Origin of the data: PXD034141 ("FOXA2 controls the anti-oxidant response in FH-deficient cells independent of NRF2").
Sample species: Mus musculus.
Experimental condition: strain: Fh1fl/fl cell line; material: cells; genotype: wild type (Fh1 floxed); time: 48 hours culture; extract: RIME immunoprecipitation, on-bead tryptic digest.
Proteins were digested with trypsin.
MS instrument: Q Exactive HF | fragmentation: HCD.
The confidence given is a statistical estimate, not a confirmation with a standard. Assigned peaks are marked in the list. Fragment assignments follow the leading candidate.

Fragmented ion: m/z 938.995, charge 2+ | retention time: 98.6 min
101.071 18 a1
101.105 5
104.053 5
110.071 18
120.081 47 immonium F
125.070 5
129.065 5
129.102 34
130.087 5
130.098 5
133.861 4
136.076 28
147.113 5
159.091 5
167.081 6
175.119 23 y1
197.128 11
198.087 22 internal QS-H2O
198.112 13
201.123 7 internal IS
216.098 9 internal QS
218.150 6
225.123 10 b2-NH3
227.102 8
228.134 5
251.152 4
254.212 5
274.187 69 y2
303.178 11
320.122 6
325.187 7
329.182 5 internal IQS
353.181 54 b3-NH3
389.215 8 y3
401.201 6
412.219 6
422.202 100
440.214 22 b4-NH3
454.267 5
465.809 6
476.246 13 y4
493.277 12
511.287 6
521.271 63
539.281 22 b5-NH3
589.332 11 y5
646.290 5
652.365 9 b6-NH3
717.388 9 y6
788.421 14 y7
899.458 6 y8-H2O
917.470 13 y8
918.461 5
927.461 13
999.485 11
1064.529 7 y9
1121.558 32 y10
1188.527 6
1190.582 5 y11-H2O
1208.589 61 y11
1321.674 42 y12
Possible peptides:
* QIQSVISGFEAQLSDVR (0.99)
Molecular formula: C81H133N23O28 | Calculated monoisotopic mass: 1875.9690 Da | Bond coverage: 12 of 16 | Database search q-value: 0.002 | From protein: Keratin, type I cytoskeletal 19 (Krt19, P19001) | Position in protein: 340-356 | Neutral mass: 1875.975 Da | Termini: one end was not made by the enzyme